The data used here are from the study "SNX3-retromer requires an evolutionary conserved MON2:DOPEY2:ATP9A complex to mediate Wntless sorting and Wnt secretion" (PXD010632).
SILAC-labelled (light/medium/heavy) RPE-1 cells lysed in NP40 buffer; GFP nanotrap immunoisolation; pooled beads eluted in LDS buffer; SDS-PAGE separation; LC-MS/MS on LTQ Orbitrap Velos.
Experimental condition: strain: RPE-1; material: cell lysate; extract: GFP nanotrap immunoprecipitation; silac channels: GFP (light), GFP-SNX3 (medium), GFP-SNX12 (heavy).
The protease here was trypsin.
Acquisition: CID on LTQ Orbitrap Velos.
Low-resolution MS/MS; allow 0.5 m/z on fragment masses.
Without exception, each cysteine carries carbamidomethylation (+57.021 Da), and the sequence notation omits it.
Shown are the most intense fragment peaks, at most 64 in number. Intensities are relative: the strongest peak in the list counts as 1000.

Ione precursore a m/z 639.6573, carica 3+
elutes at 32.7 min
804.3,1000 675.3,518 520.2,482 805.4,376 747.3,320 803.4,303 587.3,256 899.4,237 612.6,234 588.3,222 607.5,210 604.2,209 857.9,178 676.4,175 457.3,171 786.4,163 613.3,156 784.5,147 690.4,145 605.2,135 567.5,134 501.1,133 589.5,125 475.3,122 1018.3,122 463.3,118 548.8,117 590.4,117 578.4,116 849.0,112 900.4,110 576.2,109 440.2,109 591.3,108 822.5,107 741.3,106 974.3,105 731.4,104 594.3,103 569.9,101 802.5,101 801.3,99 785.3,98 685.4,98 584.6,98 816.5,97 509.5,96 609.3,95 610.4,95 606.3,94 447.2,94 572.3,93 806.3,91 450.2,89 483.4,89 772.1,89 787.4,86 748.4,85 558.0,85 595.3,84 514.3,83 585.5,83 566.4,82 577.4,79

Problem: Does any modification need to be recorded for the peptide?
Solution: Yes, as follows: a heavy SILAC label on K4 and a heavy SILAC label on K18.

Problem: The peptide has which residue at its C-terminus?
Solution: That is lysine (K).

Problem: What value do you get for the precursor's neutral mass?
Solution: Using (m/z − 1.00728) × 3, the mass is 1915.950 Da.

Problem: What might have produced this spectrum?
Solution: TTNK[Label:13C(6)15N(2)]FEGLSQQSSTSSAK[Label:13C(6)15N(2)]
Probability correct: 99%

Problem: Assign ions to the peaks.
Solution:
588.3 y6
675.3 y7
803.4 y8
566.4 y11²⁺
857.9 y16²⁺
786.4 b7
899.4 b8
450.2 b8²⁺
676.4 y7 iso1
787.4 b7 iso1
900.4 b8 iso1

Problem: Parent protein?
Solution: Arf-GAP with SH3 domain, ANK repeat and PH domain-containing protein 1 (ASAP1, Q9ULH1), residues 869 to 886.

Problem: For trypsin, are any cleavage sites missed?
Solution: None.

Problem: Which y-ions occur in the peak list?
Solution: y6, y7, y8, y11 and y16.

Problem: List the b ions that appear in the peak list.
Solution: b7 and b8.